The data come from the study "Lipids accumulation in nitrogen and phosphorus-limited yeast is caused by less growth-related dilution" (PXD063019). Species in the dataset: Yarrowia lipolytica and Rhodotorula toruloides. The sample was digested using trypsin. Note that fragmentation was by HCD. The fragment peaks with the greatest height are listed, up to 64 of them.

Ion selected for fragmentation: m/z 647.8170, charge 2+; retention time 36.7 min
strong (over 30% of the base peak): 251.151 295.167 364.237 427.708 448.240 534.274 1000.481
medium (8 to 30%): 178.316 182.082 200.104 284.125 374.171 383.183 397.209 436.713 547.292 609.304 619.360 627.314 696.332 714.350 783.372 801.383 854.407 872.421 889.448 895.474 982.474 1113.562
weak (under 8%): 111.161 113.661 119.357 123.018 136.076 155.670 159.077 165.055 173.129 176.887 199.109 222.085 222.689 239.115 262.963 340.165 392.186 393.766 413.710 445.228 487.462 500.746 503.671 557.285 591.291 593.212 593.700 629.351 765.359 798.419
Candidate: THTTSVSSAQLY
Estimated probability: 0.99
Calculated mass: 1293.6201 Da
Precursor mass error: -0.5 ppm
Intensity explained: 51%
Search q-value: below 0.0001
Cleavage: one end was not made by the enzyme
Order not fixed by the main ion series: T1-H2, T4-V6
Assigned peaks:
| m/z | ion |
|---|---|
| 136.08 | imm. Y |
| 159.08 | SA internal |
| 182.08 | y(1)+ |
| 200.10 | AQ internal |
| 239.12 | b(2)+ |
| 295.17 | y(2)+ |
| 340.17 | b(3)+ |
| 374.17 | SSAQ internal |
| 392.19 | b(8)-H2O++ |
| 427.71 | b(9)-H2O++ |
| 436.71 | b(9)++ |
| 500.75 | b(10)++ |
| 557.29 | b(11)++ |
| 609.30 | b(6)-H2O+ |
| 627.31 | b(6)+ |
| 696.33 | b(7)-H2O+ |
| 714.35 | b(7)+ |
| 783.37 | b(8)-H2O+ |
| 801.38 | b(8)+ |
| 854.41 | b(9)-H2O+ |
| 872.42 | b(9)+ |
| 982.47 | b(10)-H2O+ |
| 1000.48 | b(10)+ |
| 1113.56 | b(11)+ |